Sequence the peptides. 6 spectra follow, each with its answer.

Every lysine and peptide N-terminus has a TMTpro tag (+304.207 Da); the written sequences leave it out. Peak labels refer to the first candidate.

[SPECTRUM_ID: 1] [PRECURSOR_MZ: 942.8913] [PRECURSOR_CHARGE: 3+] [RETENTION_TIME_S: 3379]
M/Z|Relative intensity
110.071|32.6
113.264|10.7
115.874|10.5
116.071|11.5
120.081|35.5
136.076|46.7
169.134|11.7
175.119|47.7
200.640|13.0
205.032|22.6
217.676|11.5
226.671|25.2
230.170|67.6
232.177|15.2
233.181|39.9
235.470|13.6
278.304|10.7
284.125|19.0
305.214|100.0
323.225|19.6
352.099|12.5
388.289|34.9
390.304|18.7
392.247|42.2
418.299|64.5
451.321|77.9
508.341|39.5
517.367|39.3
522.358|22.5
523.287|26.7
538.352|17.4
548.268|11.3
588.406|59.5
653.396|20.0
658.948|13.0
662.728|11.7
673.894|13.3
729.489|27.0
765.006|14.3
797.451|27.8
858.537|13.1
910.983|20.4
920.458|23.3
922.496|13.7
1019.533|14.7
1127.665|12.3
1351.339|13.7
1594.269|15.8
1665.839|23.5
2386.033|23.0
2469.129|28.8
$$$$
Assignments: 451.321 is y1 +K, 522.358 is y2 +A, 653.396 is y3 +M, 797.451 is y5 +GS, 418.299 is b1 +I, 517.367 is b2 +V, 588.406 is b3 +A, 729.489 is b9^2, 765.006 is b10^2 +A, 390.304 is a1, 305.214 is whole tag
Shortlist:
1) IVAPGKGILAADESVGSMAK: probable
Molecular formula: C107[13C]21H219N25[15N]6O36S | Share of listed intensity explained: 35% | Bonds covered: 9 of 19 | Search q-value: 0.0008 | Protein match: Fructose-bisphosphate aldolase C (ALDOC, P09972) | Protein positions: 23-42 | Taxon: Homo sapiens | Precursor neutral mass: 2825.652 Da

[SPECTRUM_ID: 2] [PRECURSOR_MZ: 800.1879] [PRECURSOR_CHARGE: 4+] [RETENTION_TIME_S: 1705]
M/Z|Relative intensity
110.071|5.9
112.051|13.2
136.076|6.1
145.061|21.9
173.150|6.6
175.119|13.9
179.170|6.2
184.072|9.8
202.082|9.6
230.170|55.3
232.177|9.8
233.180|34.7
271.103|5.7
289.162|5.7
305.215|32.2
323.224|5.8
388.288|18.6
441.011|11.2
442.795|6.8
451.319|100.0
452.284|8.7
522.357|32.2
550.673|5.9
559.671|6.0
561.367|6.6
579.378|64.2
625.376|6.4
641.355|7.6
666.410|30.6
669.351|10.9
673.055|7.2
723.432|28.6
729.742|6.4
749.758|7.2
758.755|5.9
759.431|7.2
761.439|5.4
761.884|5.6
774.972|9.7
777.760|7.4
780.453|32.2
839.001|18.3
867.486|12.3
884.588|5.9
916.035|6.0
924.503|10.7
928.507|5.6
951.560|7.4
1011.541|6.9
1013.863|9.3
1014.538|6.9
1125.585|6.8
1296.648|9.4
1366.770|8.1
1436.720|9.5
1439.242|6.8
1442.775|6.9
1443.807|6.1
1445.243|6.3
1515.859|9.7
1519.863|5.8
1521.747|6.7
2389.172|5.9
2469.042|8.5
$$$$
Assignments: 451.319 is y1 +K, 522.357 is y2 +A, 579.378 is y3 +G, 666.410 is y4 +S, 723.432 is y5 +G, 780.453 is y6 +G, 867.486 is y7 +S, 924.503 is y8 +G, 1011.541 is y9 +S, 1125.585 is y11 +GG, 1296.648 is y14 +GGG, 1521.747 is y17 +PGA, 452.284 is b1 +F, 884.588 is b2 +K, 442.795 is b2^2, 774.972 is b5^2 +CEK, 839.001 is b6^2 +Q, 559.671 is b6^3, 916.035 is b8^2 +PG, 951.560 is b9^2 +A, 729.742 is b14^3, 758.755 is b15^3 +S, 777.760 is b16^3 +G, 561.367 is y3-H2O, 145.061 is int(GS), 184.072 is int(GGS-H2O), 202.082 is int(GGS), 305.215 is whole tag
Shortlist:
1) FKCEKQPGAGGGGGSGSGGSGAK: secure
Molecular formula: C112[13C]28H229N31[15N]8O42S | Share of listed intensity explained: 59% | Bonds covered: 16 of 22 | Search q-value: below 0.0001 | Protein match: Hepatocyte nuclear factor 3-alpha (FOXA1, P55317) | Protein positions: 266-288 | Taxon: Homo sapiens | Precursor neutral mass: 3196.722 Da

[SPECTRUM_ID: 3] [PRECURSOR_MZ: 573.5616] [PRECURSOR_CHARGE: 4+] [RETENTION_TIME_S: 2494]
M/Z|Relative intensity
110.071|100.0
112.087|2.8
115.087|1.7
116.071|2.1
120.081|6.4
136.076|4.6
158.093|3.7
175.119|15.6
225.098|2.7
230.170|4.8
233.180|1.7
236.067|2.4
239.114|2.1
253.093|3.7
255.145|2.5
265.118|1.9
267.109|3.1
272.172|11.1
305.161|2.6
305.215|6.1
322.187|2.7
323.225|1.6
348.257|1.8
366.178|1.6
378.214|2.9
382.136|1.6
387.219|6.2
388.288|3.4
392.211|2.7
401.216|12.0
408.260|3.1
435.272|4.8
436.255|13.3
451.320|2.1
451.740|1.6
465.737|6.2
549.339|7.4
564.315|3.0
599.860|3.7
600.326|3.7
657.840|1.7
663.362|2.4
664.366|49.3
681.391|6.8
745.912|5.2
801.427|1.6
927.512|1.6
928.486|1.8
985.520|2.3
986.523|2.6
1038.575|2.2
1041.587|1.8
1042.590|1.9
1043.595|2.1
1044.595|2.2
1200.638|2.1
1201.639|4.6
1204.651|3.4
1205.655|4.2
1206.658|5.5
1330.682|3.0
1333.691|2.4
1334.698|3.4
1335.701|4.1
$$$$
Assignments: 175.119 is y1 +R, 322.187 is y2 +F, 435.272 is y3 +I, 564.315 is y4 +E, 599.860 is y7^2 +TTK, 681.391 is y8^2 +Y, 745.912 is y9^2 +E, 436.255 is b1 +M, 549.339 is b2 +L, 664.366 is b3 +D, 801.427 is b4 +H, 401.216 is b4^2, 465.737 is b5^2 +E, 158.093 is y1-NH3, 305.161 is y2-NH3, 392.211 is b4-H2O^2, 408.260 is a1, 225.098 is int(DH-CO), 239.114 is int(HE-CO), 253.093 is int(DH), 265.118 is int(YT), 267.109 is int(HE), 366.178 is int(LDH), 382.136 is int(DHE), 110.071 is H immonium, 112.087 is R-NH3 immonium, 120.081 is F immonium, 136.076 is Y immonium, 305.215 is whole tag
Shortlist:
1) MLDHEYTTKEIFR: secure
Molecular formula: C91[13C]14H165N21[15N]4O29S | Share of listed intensity explained: 73% | Bonds covered: 10 of 12 | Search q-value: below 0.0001 | Protein match: DNA topoisomerase 1 (TOP1, P11387) | Protein positions: 263-275 | Taxon: Homo sapiens | Precursor neutral mass: 2290.217 Da

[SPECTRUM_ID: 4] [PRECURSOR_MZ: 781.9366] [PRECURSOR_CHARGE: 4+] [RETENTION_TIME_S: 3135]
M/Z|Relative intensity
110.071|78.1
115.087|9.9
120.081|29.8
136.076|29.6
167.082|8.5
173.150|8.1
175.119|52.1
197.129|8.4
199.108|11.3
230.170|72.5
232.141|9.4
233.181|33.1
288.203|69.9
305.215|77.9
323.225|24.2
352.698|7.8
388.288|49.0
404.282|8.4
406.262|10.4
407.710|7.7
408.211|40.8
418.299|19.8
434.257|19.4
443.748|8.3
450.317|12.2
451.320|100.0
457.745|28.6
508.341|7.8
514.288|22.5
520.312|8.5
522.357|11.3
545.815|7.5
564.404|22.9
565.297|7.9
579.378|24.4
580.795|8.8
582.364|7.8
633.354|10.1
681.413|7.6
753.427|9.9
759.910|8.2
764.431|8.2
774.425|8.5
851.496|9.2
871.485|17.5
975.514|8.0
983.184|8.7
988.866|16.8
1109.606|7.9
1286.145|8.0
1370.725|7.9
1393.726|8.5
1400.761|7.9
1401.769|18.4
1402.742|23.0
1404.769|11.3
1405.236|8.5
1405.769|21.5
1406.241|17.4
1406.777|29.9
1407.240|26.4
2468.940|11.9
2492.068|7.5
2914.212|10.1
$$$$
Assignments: 451.320 is y1 +K, 522.357 is y2 +A, 579.378 is y3 +G, 871.485 is y5 +YE, 434.257 is b1 +E, 633.354 is b3 +AQ, 759.910 is b11^2, 580.795 is b8-NH3^2, 406.262 is a1, 136.076 is Y immonium, 305.215 is whole tag
Shortlist:
1) EAQSTARELEVMTAKYEGAK: probable
Molecular formula: C117[13C]21H229N29[15N]6O43S | Share of listed intensity explained: 24% | Bonds covered: 7 of 19 | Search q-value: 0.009 | Protein match: Nuclear mitotic apparatus protein 1 (NUMA1, Q14980) | Protein positions: 1497-1516 | Taxon: Homo sapiens | Precursor neutral mass: 3123.717 Da

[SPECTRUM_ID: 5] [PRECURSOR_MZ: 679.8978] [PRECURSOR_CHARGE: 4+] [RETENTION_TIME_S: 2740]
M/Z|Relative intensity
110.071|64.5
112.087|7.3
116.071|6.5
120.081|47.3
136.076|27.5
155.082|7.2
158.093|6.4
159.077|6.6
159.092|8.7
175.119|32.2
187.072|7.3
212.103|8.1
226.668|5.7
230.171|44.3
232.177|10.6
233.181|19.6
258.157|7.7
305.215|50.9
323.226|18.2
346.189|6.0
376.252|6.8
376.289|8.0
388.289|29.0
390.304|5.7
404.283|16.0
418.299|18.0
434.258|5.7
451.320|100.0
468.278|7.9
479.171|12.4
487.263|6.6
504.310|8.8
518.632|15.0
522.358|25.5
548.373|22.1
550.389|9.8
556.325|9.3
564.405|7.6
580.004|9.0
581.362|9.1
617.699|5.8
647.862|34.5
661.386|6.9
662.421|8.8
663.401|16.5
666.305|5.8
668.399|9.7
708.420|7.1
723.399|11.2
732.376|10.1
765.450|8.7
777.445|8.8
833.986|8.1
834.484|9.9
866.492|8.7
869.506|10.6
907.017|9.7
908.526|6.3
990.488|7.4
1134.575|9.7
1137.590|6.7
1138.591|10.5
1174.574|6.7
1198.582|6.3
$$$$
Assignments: 451.320 is y1 +K, 522.358 is y2 +A, 708.420 is y4 +GE, 765.450 is y5 +G, 866.492 is y6 +T, 346.189 is b3^2 +RDD, 777.445 is b8^2, 518.632 is b8^3, 833.986 is b9^2 +L, 556.325 is b9^3, 869.506 is b10^2 +A, 580.004 is b10^3, 617.699 is b11^3 +L, 647.862 is b6-NH3^2, 112.087 is R-NH3 immonium, 305.215 is whole tag, 834.484 is b9^2 isotope
Shortlist:
1) RDDSTKLELALTGGEAK: secure
Molecular formula: C99[13C]21H205N25[15N]6O38 | Share of listed intensity explained: 34% | Bonds covered: 9 of 16 | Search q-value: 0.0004 | Protein match: A-kinase anchor protein 1, mitochondrial (AKAP1, Q92667) | Protein positions: 125-141 | Taxon: Homo sapiens | Precursor neutral mass: 2715.562 Da

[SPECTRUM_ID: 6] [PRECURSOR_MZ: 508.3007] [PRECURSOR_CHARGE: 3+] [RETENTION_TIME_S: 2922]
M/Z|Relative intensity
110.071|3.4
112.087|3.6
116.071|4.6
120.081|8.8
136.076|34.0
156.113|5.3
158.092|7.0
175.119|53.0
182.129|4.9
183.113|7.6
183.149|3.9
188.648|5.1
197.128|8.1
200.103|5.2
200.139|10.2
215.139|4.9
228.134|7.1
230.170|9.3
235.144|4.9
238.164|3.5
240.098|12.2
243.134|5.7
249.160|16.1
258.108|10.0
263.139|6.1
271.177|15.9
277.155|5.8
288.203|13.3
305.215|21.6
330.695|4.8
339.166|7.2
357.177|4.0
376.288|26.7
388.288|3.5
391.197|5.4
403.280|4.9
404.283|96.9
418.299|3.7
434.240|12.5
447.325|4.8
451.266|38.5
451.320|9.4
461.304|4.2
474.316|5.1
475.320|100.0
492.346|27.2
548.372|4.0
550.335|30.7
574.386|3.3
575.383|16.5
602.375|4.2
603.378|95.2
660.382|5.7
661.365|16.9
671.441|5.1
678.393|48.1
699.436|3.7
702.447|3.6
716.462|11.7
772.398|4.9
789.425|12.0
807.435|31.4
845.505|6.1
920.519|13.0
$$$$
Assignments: 175.119 is y1 +R, 288.203 is y2 +I, 451.266 is y3 +Y, 550.335 is y4 +V, 678.393 is y5 +Q, 807.435 is y6 +E, 920.519 is y7 +L, 404.283 is b1 +V, 475.320 is b2 +A, 603.378 is b3 +Q, 716.462 is b4 +L, 845.505 is b5 +E, 158.092 is y1-NH3, 271.177 is y2-NH3, 434.240 is y3-NH3, 661.365 is y5-NH3, 789.425 is y6-H2O, 699.436 is b4-NH3, 376.288 is a1, 447.325 is a2, 575.383 is a3, 200.103 is int(AQ), 200.139 is int(QV-CO), 215.139 is int(LE-CO), 228.134 is int(QV), 235.144 is int(VY-CO), 240.098 is int(EQ-H2O), 243.134 is int(LE), 249.160 is int(YI-CO), 258.108 is int(EQ), 263.139 is int(VY), 277.155 is int(YI), 339.166 is int(EQV-H2O), 357.177 is int(EQV), 391.197 is int(QVY), 112.087 is R-NH3 immonium, 136.076 is Y immonium, 305.215 is whole tag
Shortlist:
1) VAQLEQVYIR: secure
Molecular formula: C63[13C]7H116N16[15N]2O19 | Share of listed intensity explained: 84% | Bonds covered: 9 of 9 | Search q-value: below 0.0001 | Protein match: Small nuclear ribonucleoprotein Sm D3 (SNRPD3, P62318) | Protein positions: 55-64 | Taxon: Homo sapiens | Precursor neutral mass: 1521.880 Da

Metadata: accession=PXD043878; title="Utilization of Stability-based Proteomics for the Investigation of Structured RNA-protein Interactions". The sample was taken from Homo sapiens. Sample conditions: strain: LNCaP; material: nuclear lysate. Protease: trypsin. The fragmentation method was HCD, and the measurements were made on Orbitrap Exploris 480.